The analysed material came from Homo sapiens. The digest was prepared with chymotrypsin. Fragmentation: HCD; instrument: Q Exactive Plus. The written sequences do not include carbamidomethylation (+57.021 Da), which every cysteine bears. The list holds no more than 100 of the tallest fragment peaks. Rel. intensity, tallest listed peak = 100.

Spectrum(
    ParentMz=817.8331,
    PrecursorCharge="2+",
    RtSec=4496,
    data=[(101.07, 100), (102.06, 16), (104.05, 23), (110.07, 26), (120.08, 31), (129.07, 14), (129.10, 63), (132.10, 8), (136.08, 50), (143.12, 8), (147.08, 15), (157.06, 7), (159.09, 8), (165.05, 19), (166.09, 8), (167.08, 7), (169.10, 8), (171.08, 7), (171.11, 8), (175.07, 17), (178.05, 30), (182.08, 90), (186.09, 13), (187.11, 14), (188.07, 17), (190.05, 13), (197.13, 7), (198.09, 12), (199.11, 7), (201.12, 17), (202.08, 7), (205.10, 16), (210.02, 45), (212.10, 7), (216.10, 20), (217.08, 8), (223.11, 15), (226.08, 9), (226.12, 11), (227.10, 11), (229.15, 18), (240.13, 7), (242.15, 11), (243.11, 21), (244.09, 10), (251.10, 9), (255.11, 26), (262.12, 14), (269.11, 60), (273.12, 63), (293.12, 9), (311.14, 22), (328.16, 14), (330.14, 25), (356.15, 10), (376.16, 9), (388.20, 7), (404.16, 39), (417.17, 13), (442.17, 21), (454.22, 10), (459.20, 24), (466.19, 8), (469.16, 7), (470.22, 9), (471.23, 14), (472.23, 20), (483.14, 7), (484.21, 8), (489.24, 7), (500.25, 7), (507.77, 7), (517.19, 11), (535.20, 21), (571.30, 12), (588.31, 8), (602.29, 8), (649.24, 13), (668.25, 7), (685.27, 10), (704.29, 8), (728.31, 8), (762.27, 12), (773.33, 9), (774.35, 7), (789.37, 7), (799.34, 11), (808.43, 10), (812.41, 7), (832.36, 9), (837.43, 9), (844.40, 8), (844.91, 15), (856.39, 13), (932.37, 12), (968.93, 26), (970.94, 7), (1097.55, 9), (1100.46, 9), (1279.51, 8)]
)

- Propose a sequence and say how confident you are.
  GSQMMGGMGLSNQSSY
Confidence in the match: 99%

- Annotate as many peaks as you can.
  182.08 → y1
269.11 → y2
356.15 → y3
484.21 → y4
1100.46 → y11
273.12 → b3
404.16 → b4
535.20 → b5
649.24 → b7
1279.51 → b13
251.10 → y2-H2O
466.19 → y4-H2O
668.25 → y6-NH3
255.11 → b3-H2O
517.19 → b5-H2O
762.27 → b8-H2O
330.14 → internal-SNQ
417.17 → internal-SNQS
101.07 → imm. Q
104.05 → imm. M
136.08 → imm. Y

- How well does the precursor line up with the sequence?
  The theoretical value, m/z 817.8340, yields a relative error of -1.1 ppm.

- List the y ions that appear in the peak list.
  y1, y2, y3, y4 and y11.

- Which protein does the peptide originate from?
  Heterogeneous nuclear ribonucleoprotein H (HNRNPH1, P31943), residues 393 to 408; the same sequence is also encoded elsewhere (other genes: 1).